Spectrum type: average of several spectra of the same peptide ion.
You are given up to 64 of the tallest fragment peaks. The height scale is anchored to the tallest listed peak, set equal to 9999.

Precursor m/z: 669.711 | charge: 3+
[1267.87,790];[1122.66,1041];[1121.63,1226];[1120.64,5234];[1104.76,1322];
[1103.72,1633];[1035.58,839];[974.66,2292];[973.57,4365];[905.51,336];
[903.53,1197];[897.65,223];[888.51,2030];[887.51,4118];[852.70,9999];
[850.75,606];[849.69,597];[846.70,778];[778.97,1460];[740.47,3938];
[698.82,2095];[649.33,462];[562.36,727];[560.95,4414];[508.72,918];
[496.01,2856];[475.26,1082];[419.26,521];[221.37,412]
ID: [+304.2054]-GLSALNLFFEC[+57.0215]K[+304.2054], probable
PTMs: an iTRAQ 8-plex tag on the N-terminus, carbamidomethylation on C11 and an iTRAQ 8-plex tag on K12; Theoretical neutral mass: 2006.1120 Da; Share of listed intensity explained: 64%; Protein match: Phosphoglucan, water dikinase, chloroplastic (GWD3, Q6ZY51); Protein positions: 456-467; Stretches of unproven order: G1-L2, A4-L7
Matched peaks: 1120.64 is b8 | 560.95 is b8++ | 973.57 is b7 | 887.51 is y4 | 740.47 is y3 | 974.66 is b7 isotope | 698.82 is b10++ | 888.51 is y4 isotope | 1103.72 is b8-NH3 | 778.97 is b11++ | 1104.76 is b8-NH3 isotope | 1121.63 is b8 isotope | 475.26 is b2 | 1267.87 is b9 | 562.36 is b3

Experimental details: Taxon: Arabidopsis thaliana. The technique used to fragment the peptides was CID. MS2 resolution: low (0.5 m/z tolerance).